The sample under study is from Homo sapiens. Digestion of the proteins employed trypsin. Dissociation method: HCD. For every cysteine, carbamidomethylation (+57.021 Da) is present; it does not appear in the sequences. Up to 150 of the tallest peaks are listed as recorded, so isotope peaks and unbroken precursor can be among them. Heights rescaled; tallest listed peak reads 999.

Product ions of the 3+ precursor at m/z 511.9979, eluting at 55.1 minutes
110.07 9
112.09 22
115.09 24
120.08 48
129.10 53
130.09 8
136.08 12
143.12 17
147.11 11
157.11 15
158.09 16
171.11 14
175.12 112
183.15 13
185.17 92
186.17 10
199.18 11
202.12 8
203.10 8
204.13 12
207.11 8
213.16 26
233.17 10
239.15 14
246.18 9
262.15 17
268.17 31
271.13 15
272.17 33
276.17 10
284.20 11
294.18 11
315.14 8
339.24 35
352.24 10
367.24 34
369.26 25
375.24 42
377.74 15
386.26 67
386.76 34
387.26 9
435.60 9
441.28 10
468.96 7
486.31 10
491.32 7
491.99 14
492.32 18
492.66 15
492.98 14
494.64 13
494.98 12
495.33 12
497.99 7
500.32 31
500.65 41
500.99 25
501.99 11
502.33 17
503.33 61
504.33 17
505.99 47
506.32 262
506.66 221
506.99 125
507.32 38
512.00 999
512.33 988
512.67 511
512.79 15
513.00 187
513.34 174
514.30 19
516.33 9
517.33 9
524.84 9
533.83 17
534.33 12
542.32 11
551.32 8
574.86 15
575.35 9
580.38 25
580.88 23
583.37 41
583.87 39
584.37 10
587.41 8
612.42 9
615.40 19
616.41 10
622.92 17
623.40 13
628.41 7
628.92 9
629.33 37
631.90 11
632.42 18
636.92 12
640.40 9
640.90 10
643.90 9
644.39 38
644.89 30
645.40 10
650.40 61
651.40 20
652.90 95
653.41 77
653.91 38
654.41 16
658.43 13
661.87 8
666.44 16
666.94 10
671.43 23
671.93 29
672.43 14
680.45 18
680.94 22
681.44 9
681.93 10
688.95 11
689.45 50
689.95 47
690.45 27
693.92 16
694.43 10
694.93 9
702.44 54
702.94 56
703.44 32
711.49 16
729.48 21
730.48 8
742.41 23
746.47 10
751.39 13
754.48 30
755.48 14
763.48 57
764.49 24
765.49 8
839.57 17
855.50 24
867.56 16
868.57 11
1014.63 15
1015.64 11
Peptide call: LVRVFRIFKLSR - very high
PTMs: none; Calculated monoisotopic mass: 1532.9667 Da; Mass error: +3.3 ppm; Share of listed intensity explained: 76%; Order taken from the database: L1-V2
Ion assignments: 175.12 y1, 262.15 y2, 375.24 y3, 503.33 y4, 650.40 y5, 763.48 y6, 533.83 y8 2+, 583.37 y9 2+, 441.28 y10 3+, 213.16 b2, 369.26 b3, 615.40 b5, 386.26 b6 2+, 516.33 b8 2+, 580.38 b9 2+, 636.92 b10 2+, 157.11 y1-H2O, 158.09 y1-NH3, 574.86 y9-NH3 2+, 652.90 y10-NH3 2+, 702.44 y11-NH3 2+, 352.24 b3-NH3, 754.48 b6-NH3, 377.74 b6-NH3 2+, 867.56 b7-NH3, 1014.63 b8-NH3, 628.41 b10-NH3 2+, 671.43 b11-H2O 2+, 185.17 a2, 587.41 a5, 505.99 precursor-H2O 3+, 506.32 precursor-NH3 3+, 512.00 precursor 3+, 276.17 int FK, 112.09 R-NH3 immonium, 120.08 F immonium, 186.17 a2 13C, 386.76 b6 2+ 13C, 387.26 b6 2+ 13C2, 504.33 y4 13C, 506.66 precursor-NH3 3+ 13C, 506.99 precursor-NH3 3+ 13C2, 507.32 precursor-NH3 3+ 13C3, 512.33 precursor 3+ 13C, 512.67 precursor 3+ 13C2, 513.00 precursor 3+ 13C3, 534.33 y8 2+ 13C, 575.35 y9-NH3 2+ 13C, 580.88 b9 2+ 13C, 583.87 y9 2+ 13C, 584.37 y9 2+ 13C2, 616.41 b5 13C, 628.92 b10-NH3 2+ 13C, 651.40 y5 13C, 653.41 y10-NH3 2+ 13C, 653.91 y10-NH3 2+ 13C2, 654.41 y10-NH3 2+ 13C3, 671.93 b11-H2O 2+ 13C, 702.94 y11-NH3 2+ 13C, 703.44 y11-NH3 2+ 13C2, 755.48 b6-NH3 13C, 764.49 y6 13C, 765.49 y6 13C2, 868.57 b7-NH3 13C, 1015.64 b8-NH3 13C